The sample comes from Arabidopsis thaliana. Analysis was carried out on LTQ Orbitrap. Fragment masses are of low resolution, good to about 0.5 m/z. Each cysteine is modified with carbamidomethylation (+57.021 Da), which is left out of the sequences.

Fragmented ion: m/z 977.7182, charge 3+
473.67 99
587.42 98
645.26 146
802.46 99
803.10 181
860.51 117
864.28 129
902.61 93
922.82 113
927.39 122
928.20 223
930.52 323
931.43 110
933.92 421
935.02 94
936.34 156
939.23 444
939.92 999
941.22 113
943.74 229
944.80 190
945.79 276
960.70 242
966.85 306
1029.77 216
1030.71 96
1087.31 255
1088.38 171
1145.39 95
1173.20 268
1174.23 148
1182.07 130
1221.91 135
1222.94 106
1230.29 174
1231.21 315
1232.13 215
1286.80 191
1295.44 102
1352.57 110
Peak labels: none made
Candidate: not identified